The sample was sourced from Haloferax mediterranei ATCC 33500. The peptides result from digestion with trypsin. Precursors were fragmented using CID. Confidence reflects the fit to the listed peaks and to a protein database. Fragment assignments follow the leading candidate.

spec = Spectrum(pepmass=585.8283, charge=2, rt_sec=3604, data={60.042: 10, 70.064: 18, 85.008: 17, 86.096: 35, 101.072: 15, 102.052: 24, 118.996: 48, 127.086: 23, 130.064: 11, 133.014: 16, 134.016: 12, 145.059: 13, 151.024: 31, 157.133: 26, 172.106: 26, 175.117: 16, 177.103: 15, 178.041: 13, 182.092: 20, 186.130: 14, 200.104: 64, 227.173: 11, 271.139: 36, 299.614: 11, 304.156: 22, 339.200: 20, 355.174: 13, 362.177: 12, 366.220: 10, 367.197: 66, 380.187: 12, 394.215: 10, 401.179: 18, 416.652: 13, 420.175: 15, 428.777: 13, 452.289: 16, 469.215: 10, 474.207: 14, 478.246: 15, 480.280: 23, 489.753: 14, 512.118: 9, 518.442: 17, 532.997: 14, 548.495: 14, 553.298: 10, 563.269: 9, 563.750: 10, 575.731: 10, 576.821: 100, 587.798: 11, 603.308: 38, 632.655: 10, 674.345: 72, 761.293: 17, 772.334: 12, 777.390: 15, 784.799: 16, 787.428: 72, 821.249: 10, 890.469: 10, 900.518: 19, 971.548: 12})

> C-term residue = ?
R (arginine).

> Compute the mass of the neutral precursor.
(m/z − 1.00728) × 2 = 1169.642 Da.

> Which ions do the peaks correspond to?
- y(1), 175.117
- y(2), 304.156
- y(5), 603.308
- y(6), 674.345
- y(7), 787.428
- y(7)^2, 394.215
- y(8), 900.518
- y(9), 971.548
- b(2), 200.104
- b(3), 271.139
- b(2)-18, 182.092
- b(4)-18, 366.220
- b(4)-17, 367.197
- b(5)-17, 480.280
- a(1), 101.072
- a(2), 172.106
- prec-18^2, 576.821
- LL internal, 227.173
- immonium L/I, 86.096

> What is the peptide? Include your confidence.
QAALLAAVEER - 0.99

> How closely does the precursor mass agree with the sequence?
Calculated m/z: 585.8275; error: +1.4 ppm.

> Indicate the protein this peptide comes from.
AP-endonuclease/AP-lyase / DNA-(Apurinic or apyrimidinic site) lyase (HFX_2720, I3R838), residues 55 to 65.

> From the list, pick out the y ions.
y1, y2, y5, y6, y7, y8 and y9.

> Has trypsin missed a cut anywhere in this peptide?
There are none.